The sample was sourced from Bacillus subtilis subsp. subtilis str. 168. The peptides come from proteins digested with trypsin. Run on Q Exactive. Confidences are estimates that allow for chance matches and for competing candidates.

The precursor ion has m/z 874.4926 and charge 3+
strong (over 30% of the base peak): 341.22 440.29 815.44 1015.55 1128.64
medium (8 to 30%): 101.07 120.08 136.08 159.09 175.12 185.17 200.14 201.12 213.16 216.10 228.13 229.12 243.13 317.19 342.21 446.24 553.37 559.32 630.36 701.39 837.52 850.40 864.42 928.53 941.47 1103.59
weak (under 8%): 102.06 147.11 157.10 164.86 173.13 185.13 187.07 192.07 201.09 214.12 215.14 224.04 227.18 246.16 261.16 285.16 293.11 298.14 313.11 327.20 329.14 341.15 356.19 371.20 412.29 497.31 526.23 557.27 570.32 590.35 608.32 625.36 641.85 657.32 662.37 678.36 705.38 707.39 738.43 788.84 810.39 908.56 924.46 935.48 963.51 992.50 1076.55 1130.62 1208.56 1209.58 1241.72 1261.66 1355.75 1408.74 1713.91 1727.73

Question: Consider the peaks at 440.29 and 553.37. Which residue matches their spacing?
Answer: The step is 113.08; leucine or isoleucine (L/I) has residue mass 113.08 and matches it.

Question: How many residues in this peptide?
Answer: 25 residues in total.

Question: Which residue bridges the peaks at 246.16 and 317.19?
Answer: It works out to 71.03, which fits alanine (A) (residue mass 71.04).

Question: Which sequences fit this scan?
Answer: {"LVQVINGIAEQTNLLSLNAAIEAAR": 0.99}

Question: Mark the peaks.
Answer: 1015.55 [y10], 815.44 [y8], 341.22 [b3], 1128.64 [y11], 440.29 [b4], 630.36 [y6], 928.53 [y9], 701.39 [y7], 175.12 [y1], 228.13 [VQ internal], 185.17 [a2], 213.16 [b2], 446.24 [y4], 101.07 [imm Q], 559.32 [y5], 837.52 [b8], 553.37 [b5], 200.14 [VQ-CO internal], 201.12 [LS internal], 317.19 [y3], 243.13 [IE internal], 216.10 [TN internal], 1241.72 [y12], 246.16 [y2], 327.20 [VQV internal], 329.14 [AEQ internal], 908.56 [b9], 412.29 [a4], 185.13 [IA internal], 215.14 [IE-CO internal], 173.13 [LS-CO internal], 227.18 [LL internal], 1355.75 [y13], 201.09 [AE internal], 102.06 [imm E], 1713.91 [y16], 285.16 [ING internal], 356.19 [NGIA internal]

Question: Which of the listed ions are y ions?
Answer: y1, y2, y3, y4, y5, y6, y7, y8, y9, y10, y11, y12, y13 and y16.